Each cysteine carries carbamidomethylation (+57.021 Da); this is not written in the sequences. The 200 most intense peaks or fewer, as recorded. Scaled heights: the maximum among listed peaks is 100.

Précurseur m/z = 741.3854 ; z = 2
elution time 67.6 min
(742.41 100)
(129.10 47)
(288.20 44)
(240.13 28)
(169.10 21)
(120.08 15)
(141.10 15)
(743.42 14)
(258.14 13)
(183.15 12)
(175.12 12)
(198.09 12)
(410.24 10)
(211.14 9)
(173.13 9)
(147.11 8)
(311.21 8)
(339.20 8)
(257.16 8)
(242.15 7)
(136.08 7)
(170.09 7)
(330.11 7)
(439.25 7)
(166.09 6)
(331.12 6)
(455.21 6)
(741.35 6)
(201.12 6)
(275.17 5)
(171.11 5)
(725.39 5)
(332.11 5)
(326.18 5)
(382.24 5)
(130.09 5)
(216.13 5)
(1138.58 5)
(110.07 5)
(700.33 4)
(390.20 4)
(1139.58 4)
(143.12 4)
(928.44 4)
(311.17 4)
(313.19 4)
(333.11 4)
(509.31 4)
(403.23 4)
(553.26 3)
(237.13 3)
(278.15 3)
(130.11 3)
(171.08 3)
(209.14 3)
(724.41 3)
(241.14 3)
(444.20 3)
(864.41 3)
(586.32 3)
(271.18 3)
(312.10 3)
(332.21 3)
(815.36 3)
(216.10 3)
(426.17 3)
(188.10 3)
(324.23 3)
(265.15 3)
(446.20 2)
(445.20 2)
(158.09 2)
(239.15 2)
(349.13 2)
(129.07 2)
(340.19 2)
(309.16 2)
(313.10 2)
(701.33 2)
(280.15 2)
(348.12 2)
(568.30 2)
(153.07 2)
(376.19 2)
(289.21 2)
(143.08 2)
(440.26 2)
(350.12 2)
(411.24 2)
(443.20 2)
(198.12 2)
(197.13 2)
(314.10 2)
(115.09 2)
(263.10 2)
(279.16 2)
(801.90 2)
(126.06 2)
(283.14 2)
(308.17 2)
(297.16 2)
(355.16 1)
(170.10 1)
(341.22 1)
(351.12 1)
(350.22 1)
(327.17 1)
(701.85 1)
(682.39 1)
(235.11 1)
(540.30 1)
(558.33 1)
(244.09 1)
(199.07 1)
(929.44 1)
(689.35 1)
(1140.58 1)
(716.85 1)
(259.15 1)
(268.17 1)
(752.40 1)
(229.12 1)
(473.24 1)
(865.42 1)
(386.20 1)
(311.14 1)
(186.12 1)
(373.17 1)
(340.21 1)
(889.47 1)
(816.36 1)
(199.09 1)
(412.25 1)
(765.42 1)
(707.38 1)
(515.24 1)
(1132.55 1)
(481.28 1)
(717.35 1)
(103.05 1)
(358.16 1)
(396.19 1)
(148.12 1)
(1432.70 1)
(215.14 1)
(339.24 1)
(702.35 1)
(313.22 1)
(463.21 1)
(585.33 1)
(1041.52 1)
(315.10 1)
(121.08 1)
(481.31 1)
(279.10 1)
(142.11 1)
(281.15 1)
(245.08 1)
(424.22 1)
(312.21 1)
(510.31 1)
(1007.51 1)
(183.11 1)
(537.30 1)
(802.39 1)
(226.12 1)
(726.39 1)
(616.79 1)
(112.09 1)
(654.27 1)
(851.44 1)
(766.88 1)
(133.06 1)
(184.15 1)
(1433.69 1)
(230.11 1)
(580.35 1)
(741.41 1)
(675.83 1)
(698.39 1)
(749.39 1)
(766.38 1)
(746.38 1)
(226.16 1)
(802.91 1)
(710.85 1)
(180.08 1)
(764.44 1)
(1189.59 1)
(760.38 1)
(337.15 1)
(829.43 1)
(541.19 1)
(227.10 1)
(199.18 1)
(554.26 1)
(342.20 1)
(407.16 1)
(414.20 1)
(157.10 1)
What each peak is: [(147.11, "y1"), (275.17, "y2"), (390.20, "y3"), (553.26, "y4"), (700.33, "y5"), (815.36, "y6"), (928.44, "y7"), (1041.52, "y8"), (1138.58, "y9"), (216.10, "b2"), (129.10, "y1-H2O"), (130.09, "y1-NH3"), (257.16, "y2-H2O"), (258.14, "y2-NH3"), (373.17, "y3-NH3"), (198.09, "b2-H2O"), (199.07, "b2-NH3"), (326.18, "b3-H2O"), (327.17, "b3-NH3"), (424.22, "b4-NH3"), (537.30, "b5-NH3"), (765.42, "b7-NH3"), (1189.59, "b10-H2O"), (188.10, "a2"), (120.08, "Imm-F"), (136.08, "Imm-Y"), (121.08, "Imm-F 13C"), (130.11, "y1-H2O 13C"), (148.12, "y1 13C"), (199.09, "b2-H2O 13C"), (259.15, "y2-NH3 13C"), (554.26, "y4 13C"), (701.33, "y5 13C"), (816.36, "y6 13C"), (929.44, "y7 13C"), (1139.58, "y9 13C"), (1140.58, "y9 13C2")]
Assignment: QSKPILDFYDQK, probability 99%
Mods: none
Chemical formula: C68H104N16O21
Theoretical neutral mass: 1480.7562 Da
Error: +0.0 ppm
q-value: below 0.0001
Protein: Adenylate kinase (adk, P65201)
Protein positions: 178-189
Species: Staphylococcus aureus
Precursor neutral mass: 1480.756 Da

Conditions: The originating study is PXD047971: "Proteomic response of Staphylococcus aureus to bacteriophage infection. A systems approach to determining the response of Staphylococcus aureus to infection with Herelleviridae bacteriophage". Species sampled: Staphylococcus aureus. Sample conditions: strain: SA191REV (sequence type 239); material: cells; medium: LB. Digestion: trypsin. The mass spectrometer was Q Exactive HF.